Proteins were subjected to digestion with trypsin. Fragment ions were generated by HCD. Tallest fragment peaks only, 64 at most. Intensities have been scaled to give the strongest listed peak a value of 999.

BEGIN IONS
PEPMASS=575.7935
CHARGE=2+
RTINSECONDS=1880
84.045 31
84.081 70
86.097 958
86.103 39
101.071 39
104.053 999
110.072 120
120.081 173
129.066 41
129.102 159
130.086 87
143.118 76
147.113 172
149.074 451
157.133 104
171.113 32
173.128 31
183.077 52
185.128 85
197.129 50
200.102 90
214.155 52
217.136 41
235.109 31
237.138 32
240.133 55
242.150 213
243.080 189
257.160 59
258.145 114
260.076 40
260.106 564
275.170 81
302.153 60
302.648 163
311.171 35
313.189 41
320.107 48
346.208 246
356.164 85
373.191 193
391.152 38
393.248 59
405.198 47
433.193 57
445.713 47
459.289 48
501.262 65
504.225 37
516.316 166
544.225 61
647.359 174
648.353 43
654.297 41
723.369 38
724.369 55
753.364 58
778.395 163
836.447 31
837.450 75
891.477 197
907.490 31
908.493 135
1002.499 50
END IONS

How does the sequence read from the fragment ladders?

Given a precursor m/z of 575.7935 and a charge of 2+, the neutral mass equals 1149.572 Da.

In the y series, reading runs from the C-terminus and begins at water plus a proton (19.018):
y1 147.113: +128.095 = K
y2 275.170: +128.057 = Q
y3 346.208: +71.038 = A
y4 459.289: +113.081 = L/I
y5 516.316: +57.027 = G
y6 647.359: +131.043 = M
y7 778.395: +131.036 = M
y8 891.477: +113.082 = L/I
Intact peptide (MH+) less the final y ion: 259.10 = a mass that would fit C(+57.02) + V, or M + Q

In the b series, reading runs from the N-terminus and begins at a proton (1.007):
b2 260.106: +259.099 = a mass that would fit C(+57.02) + V, or M + Q
b3 373.191: +113.085 = L/I
b4 504.225: +131.034 = M

Reading, N- to C-terminus: {259.099}LMMGLAQK (unresolved stretches are given as masses). I and L are not distinguished.

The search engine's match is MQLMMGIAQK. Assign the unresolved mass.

MQ accounts for the 259.099 gap (calc. 259.099).
The whole peptide comes to 1149.571 Da, against 1149.572 measured.

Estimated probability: 0.99
Fragment ions: 84.045 is Imm-Q-17, 84.081 is Imm-K-17, 86.097 is Imm-L/I, 101.071 is Imm-Q, 104.053 is Imm-M, 129.102 is y1-18, 130.086 is y1-17, 143.118 is GI-28 internal, 147.113 is y1, 157.133 is IA-28 internal, 171.113 is GI internal, 185.128 is IA internal, 200.102 is AQ internal, 243.080 is b2-17, 257.160 is y2-18, 258.145 is y2-17, 260.106 is b2, 275.170 is y2, 302.153 is MGI internal, 346.208 is y3, 356.164 is b3-17, 373.191 is b3, 433.193 is LMMG internal, 459.289 is y4, 504.225 is b4, 516.316 is y5, 647.359 is y6, 778.395 is y7, 891.477 is y8
Likely co-fragmented peptide: AGIALNDTFVK (2+, m/z 574.82): 129.066 is b2, 242.150 is b3, 313.189 is b4, 393.248 is y3, 723.369 is y6, 836.447 is y7, 907.490 is y8